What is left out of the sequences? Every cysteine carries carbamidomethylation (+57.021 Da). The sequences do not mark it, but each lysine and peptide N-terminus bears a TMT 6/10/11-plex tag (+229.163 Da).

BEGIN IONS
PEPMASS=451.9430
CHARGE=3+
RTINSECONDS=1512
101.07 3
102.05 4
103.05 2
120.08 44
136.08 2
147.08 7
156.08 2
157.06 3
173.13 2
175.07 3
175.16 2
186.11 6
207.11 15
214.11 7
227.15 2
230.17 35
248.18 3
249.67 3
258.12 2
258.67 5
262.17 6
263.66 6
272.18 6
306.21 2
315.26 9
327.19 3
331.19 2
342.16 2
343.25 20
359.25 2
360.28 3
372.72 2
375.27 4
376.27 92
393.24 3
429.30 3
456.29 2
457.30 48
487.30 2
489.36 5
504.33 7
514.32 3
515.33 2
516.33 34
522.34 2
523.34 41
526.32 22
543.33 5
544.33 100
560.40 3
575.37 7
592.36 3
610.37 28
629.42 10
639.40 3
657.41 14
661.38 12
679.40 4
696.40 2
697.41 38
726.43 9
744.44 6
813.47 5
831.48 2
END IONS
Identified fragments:
y1: 376.27
y2: 523.34
y2^2: 262.17
y3: 610.37
y4: 697.41
b1: 343.25
b2: 457.30
b3: 544.33
b4: 657.41
b5: 744.44
b6: 831.48
y1-NH3: 359.25
y3-H2O: 592.36
y4-H2O: 679.40
b3-H2O: 526.32
b4-H2O: 639.40
b5-H2O: 726.43
b6-H2O: 813.47
a1: 315.26
a2: 429.30
a3: 516.33
a4: 629.42
internal SS-CO: 147.08
internal SS-H2O: 157.06
internal SS: 175.07
imm(F): 120.08
intact tag: 230.17
Interpretation: INSLSSFK, probability 0.99
Modified residues: only the fixed ones
Molecular formula: C56[13C]8H106N12[15N]2O17
Monoisotopic mass: 1352.8069 Da
Explained intensity: 80%
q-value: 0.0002
Organism: Gallus gallus
Precursor neutral mass: 1352.807 Da
Residues the ladder does not order: none

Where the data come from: The analysed material came from Gallus gallus. Recorded for this sample: strain: specific-pathogen-free chicken; material: bursa of Fabricius; fraction: 5. Peptides were generated by digestion with trypsin. MS2 spectra: HCD, acquired on Q Exactive Plus.